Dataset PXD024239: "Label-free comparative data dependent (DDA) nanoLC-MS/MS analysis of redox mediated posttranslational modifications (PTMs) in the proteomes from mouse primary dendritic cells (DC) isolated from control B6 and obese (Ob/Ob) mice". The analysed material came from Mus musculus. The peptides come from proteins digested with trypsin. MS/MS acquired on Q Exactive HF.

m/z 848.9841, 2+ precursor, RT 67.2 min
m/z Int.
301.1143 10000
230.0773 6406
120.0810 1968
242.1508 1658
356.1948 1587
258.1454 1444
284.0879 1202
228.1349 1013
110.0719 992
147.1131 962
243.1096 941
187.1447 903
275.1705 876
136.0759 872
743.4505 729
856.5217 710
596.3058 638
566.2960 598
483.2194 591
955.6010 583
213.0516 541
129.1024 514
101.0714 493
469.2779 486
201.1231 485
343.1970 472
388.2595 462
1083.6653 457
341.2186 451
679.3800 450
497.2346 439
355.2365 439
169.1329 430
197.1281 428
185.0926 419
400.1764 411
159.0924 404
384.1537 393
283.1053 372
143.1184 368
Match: NDAVTIQVLNQLIQK - very high, 99%
Modifications: none; Calculated mass: 1695.9519 Da; Source protein: Vacuolar protein sorting-associated protein 35 (Vps35, Q9EQH3); Location: 735-749; Taxon: Mus musculus; Order not fixed by the main ion series: N1-D2, T5-I6, N10-L12
Fragment annotation: 101.0714 immonium Q | 129.1024 y1-18 | 147.1131 y1 | 201.1231 internal VT | 213.0516 b2-17 | 228.1349 internal QV | 230.0773 b2 | 242.1508 internal IQ | 243.1096 internal NQ | 258.1454 y2-17 | 275.1705 y2 | 283.1053 b3-18 | 284.0879 b3-17 | 301.1143 b3 | 341.2186 internal IQV | 343.1970 internal TIQ | 355.2365 internal QLI | 356.1948 internal LNQ | 388.2595 y3 | 400.1764 b4 | 469.2779 internal LNQL | 483.2194 b5-18 | 596.3058 b6-18 | 743.4505 y6 | 856.5217 y7 | 955.6010 y8 | 1083.6653 y9